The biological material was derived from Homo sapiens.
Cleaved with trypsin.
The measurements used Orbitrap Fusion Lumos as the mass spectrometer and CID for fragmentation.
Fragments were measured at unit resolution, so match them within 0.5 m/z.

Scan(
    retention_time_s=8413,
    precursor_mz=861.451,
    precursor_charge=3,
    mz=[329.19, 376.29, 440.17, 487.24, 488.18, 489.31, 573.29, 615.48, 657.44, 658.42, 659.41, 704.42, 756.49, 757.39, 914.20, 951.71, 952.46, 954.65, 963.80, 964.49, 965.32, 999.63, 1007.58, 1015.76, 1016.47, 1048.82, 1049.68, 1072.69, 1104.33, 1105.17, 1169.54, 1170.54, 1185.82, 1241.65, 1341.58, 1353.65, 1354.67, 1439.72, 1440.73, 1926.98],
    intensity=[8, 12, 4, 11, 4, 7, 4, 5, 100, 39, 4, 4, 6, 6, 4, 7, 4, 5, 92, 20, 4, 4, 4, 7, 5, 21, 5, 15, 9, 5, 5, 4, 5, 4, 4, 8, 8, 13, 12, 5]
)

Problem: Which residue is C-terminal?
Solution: K, lysine.

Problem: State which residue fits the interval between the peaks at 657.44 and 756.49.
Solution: The spacing of 99.05 matches valine (V), whose residue mass is 99.07.

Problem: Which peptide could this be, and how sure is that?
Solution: NVC(+57.02)LPPEMEVALTEDQVPALK(+229.16) [almost certain, 99%]

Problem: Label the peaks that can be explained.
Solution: 657.44 = y4, 963.80 = b17++, 658.42 = y4 isotope, 1048.82 = y17++, 376.29 = y1, 487.24 = b4, 1104.33 = b20++, 329.19 = y4++, 1353.65 = b12, 1354.67 = b12 isotope, 951.71 = y15++, 489.31 = y2, 756.49 = y5, 615.48 = y9++, 1169.54 = b10, 954.65 = b17-H2O++, 488.18 = b4 isotope, 914.20 = b16++, 1170.54 = b10 isotope, 999.63 = y7

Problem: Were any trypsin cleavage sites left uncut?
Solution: There are none.

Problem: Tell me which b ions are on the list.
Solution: b4, b10, b12, b16, b17 and b20.

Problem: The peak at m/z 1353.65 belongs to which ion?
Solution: Assignment for m/z 1353.65: b12, i.e. the first 12 residues (NVCLPPEMEVAL), charge 1+.

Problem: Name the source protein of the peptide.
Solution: Microtubule-associated protein 4 (MAP4, P27816), residues 533 to 553.